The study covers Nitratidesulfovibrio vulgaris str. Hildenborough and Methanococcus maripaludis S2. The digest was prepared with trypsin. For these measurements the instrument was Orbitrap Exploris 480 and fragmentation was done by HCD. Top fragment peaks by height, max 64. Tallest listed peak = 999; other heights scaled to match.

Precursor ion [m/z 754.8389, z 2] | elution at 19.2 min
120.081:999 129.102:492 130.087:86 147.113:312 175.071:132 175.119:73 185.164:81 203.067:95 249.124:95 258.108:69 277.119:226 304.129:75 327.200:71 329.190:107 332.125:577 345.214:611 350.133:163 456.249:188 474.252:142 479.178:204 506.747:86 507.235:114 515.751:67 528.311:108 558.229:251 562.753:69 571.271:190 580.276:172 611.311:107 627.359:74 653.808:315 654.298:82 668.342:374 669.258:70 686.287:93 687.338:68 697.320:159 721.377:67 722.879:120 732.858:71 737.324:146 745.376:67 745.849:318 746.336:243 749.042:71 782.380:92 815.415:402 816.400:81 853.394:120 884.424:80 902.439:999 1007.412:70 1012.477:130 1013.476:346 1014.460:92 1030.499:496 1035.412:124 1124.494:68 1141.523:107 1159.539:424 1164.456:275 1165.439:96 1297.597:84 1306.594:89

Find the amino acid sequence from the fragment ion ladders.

Charge 2+ and m/z 754.8389 put the neutral mass of the precursor at 1507.663 Da.

y series, C-terminal end first, starting from the mass of water plus a proton (19.018):
y1 147.113: +128.095 = K
y3 345.214: +198.101 = maybe P + T; order not shown
y4 474.252: +129.038 = E
y5 611.311: +137.059 = H
y6 668.342: +57.031 = G
y7 815.415: +147.073 = F
y8 902.439: +87.024 = S
y9 1030.499: +128.060 = Q
y10 1159.539: +129.040 = E
y11 1306.594: +147.055 = F
From the final y ion to the full peptide (MH+): 202.08 = maybe A + M, or C + V, or D + S, or T + T; order not shown

For the b series, read from the N-terminus and start from a proton (1.007):
b2 203.067: +202.060 = maybe A + M, or C + V, or D + S; order not shown
b3 350.133: +147.066 = F
b4 479.178: +129.045 = E
b? 1035.412: +556.234 = residues not identified by this step
b? 1164.456: +129.044 = E
Gap between the last b ion and the whole peptide (MH+, less water): 326.20 = residues not identified by this step

From these steps alone: {202.060}FEQSFGHE{198.101}K.

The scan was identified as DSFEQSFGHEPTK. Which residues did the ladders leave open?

202.060 Da is DS, whose residues add up to 202.059.
198.101 Da is PT, whose residues add up to 198.100.
The whole peptide comes to 1507.658 Da, against 1507.663 measured.

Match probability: 0.99
Ion assignments: {"147.113": "y1", "345.214": "y3", "474.252": "y4", "611.311": "y5", "668.342": "y6", "815.415": "y7", "902.439": "y8", "1030.499": "y9", "515.751": "y9++", "1159.539": "y10", "580.276": "y10++", "1306.594": "y11", "653.808": "y11++", "697.320": "y12++", "203.067": "b2", "350.133": "b3", "479.178": "b4", "1035.412": "b9", "1164.456": "b10", "129.102": "y1-H2O", "130.087": "y1-NH3", "327.200": "y3-H2O", "456.249": "y4-H2O", "884.424": "y8-H2O", "1012.477": "y9-H2O", "1013.476": "y9-NH3", "506.747": "y9-H2O++", "507.235": "y9-NH3++", "1141.523": "y10-H2O", "571.271": "y10-H2O++", "332.125": "b3-H2O", "175.071": "a2", "746.336": "p-NH3++", "249.124": "int. FE-CO", "258.108": "int. EQ", "277.119": "int. FE", "120.081": "imm. F"}